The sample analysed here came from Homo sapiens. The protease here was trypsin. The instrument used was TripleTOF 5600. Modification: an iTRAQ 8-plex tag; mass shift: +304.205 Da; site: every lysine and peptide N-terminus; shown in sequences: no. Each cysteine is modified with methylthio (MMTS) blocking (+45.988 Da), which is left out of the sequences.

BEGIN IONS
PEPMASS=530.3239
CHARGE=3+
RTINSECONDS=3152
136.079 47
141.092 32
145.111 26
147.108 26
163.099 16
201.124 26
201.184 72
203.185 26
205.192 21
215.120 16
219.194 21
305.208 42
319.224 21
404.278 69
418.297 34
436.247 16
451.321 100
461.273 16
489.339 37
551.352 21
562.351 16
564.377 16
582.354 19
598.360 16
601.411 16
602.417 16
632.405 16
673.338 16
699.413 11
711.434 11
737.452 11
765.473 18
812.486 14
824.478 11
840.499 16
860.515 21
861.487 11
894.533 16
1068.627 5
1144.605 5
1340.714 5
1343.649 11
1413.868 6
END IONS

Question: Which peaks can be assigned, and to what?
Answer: y1 +K 451.32, y2 +M 582.35, y4 +EL 824.48, b1 +I 418.30, b2 +A 489.34, b3 +L 602.42, b4 +Y 765.47, b5 +E 894.53, imm(Y) 136.08

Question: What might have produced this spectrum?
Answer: IALYELMK
ID confidence: 0.99

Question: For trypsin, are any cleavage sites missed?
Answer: None were missed.

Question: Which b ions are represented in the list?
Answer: b1, b2, b3, b4 and b5.

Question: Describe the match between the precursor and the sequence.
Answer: The error is -1.3 ppm relative to the theoretical m/z of 530.3246.

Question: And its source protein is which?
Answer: CLIP-associating protein 2 (CLASP2, O75122), residues 1079 to 1086.